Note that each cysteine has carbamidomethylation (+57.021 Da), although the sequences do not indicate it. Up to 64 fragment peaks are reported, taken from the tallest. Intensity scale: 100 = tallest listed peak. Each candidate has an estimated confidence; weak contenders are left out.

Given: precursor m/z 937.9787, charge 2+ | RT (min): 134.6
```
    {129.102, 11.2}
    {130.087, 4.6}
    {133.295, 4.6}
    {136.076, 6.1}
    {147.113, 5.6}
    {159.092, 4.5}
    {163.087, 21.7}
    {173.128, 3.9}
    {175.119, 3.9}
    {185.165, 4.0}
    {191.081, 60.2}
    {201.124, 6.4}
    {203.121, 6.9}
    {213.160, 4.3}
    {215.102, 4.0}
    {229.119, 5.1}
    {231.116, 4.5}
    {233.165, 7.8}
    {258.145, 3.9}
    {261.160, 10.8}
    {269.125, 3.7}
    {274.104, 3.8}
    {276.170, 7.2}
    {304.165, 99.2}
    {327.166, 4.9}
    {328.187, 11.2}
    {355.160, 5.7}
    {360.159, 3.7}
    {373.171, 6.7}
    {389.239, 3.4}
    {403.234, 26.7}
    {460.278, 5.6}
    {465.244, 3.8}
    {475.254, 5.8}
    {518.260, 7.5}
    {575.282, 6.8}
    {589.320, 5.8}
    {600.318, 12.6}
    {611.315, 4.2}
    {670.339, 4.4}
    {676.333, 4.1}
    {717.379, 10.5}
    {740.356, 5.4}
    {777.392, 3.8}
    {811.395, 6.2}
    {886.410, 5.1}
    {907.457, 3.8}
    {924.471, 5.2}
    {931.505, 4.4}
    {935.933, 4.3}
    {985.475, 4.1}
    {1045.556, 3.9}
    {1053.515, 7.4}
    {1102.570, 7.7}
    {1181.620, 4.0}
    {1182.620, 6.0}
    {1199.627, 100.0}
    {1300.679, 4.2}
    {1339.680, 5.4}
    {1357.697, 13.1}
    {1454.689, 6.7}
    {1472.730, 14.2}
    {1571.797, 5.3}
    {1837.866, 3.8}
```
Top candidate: (carb)-FIVDGTPGNTIQEALEK
Confidence: 90%
Modified residues: carbamylation on the N-terminus
Elemental formula: C82H131N21O29
Calculated mass: 1873.9422 Da
Error: +0.4 ppm
Bond coverage: 14 of 16
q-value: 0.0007
Protein's organism: Nematostella vectensis
Precursor neutral mass: 1873.943 Da
Peak assignments: 129.102 is y1-H2O; 130.087 is y1-NH3; 147.113 is y1; 163.087 is a1; 185.165 is internal-IV-CO; 191.081 is b1; 213.160 is internal-IV; 215.102 is internal-VD; 258.145 is y2-H2O; 269.125 is internal-PGN; 274.104 is internal-DGT; 276.170 is a2; 304.165 is b2; 328.187 is internal-IVD; 373.171 is internal-VDGT; 389.239 is y3; 403.234 is b3; 460.278 is y4; 518.260 is b4; 575.282 is b5; 589.320 is y5; 600.318 is y11^2; 611.315 is internal-PGNTIQ; 676.333 is b6; 717.379 is y6; 777.392 is y15-H2O^2; 931.505 is y8; 1045.556 is y9; 1102.570 is y10; 1181.620 is y11-H2O; 1199.627 is y11; 1300.679 is y12; 1339.680 is y13-H2O; 1357.697 is y13; 1472.730 is y14; 1571.797 is y15

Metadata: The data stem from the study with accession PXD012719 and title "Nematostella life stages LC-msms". The sample derives from Nematostella vectensis. Digestion was done with trypsin. Instrument: Q Exactive (fragmentation by HCD).